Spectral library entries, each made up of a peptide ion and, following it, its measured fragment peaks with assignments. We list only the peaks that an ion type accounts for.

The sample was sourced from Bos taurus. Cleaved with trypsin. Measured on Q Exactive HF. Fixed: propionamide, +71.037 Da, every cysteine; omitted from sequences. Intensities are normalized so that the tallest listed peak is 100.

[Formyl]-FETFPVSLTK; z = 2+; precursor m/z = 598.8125
892.509 ... 12 [y8];
791.468 ... 24 [y7];
644.397 ... 100 [y6];
448.275 ... 15 [y4];
406.160 ... 16 [b3];
388.149 ... 68 [b3-18];
322.702 ... 10 [y6^2];
305.112 ... 36 [b2];
284.159 ... 11 [internal PVS];
277.116 ... 6 [a2];
248.158 ... 10 [y2];
197.126 ... 6 [internal PV];
176.071 ... 9 [b1];
169.134 ... 9 [internal PV-28];
148.076 ... 12 [a1];
147.112 ... 19 [y1];
130.086 ... 9 [y1-17];
129.102 ... 16 [y1-18];
120.081 ... 50 [imm F];
102.055 ... 50 [imm E];
86.097 ... 87 [imm L/I];
84.081 ... 11 [imm K-17];
84.045 ... 18 [imm E-18]
Confidence: fairly confident, 85%

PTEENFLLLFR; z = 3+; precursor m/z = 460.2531
831.375 ... 7 [b7];
718.300 ... 15 [b6];
690.308 ... 7 [a6];
661.435 ... 16 [y5];
571.234 ... 31 [b5];
548.353 ... 100 [y4];
457.198 ... 8 [b4];
435.272 ... 47 [y3];
322.186 ... 17 [y2];
175.119 ... 13 [y1];
120.081 ... 72 [imm F]
Confidence: confident, 99%

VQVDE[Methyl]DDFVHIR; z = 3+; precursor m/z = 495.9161
1159.545 ... 30 [y9];
1044.515 ... 32 [y8];
901.458 ... 75 [y7];
786.429 ... 59 [y6];
685.330 ... 18 [y11-17^2];
671.400 ... 45 [y5];
629.806 ... 16 [y10^2];
580.271 ... 44 [y9^2];
524.330 ... 44 [y4];
513.753 ... 25 [y8-18^2];
425.261 ... 100 [y3];
393.717 ... 17 [y6^2];
374.120 ... 14 [internal DE[Methyl]D];
336.207 ... 18 [y5^2];
288.204 ... 24 [y2];
259.094 ... 31 [internal DE[Methyl]];
231.098 ... 26 [internal DE[Methyl]-28];
228.135 ... 97 [b2];
215.103 ... 29 [internal VD];
213.135 ... 17 [y3^2];
211.108 ... 54 [b2-17];
200.139 ... 36 [a2];
187.108 ... 16 [internal VD-28];
175.120 ... 37 [y1];
120.081 ... 52 [imm F]
Confidence: fairly confident, 90%

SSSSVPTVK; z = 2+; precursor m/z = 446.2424
804.438 ... 2 [y8];
786.428 ... 2 [y8-18];
717.410 ... 42 [y7];
699.404 ... 2 [y7-18];
630.381 ... 22 [y6];
543.349 ... 13 [y5];
444.281 ... 93 [y4];
437.238 ... 2 [precursor-18^2];
430.192 ... 2 [b5-18];
426.269 ... 11 [y4-18];
393.722 ... 3 [y8-18^2];
359.211 ... 2 [y7^2];
350.204 ... 15 [y7-18^2];
347.228 ... 4 [y3];
331.124 ... 6 [b4-18];
306.689 ... 2 [y6-18^2];
298.176 ... 6 [internal VPT];
280.165 ... 10 [internal VPT-18];
272.177 ... 3 [y5^2];
262.103 ... 2 [b3];
246.181 ... 10 [y2];
244.092 ... 15 [b3-18];
199.107 ... 5 [internal PT];
187.108 ... 2 [internal SV];
181.097 ... 3 [internal PT-18];
175.071 ... 75 [b2];
159.112 ... 3 [internal SV-28];
157.060 ... 20 [b2-18];
147.112 ... 14 [y1];
147.076 ... 100 [a2];
130.087 ... 5 [y1-17];
129.102 ... 6 [y1-18];
84.081 ... 4 [imm K-17];
72.081 ... 14 [imm V];
70.066 ... 3 [imm P]
Confidence: confident, 99%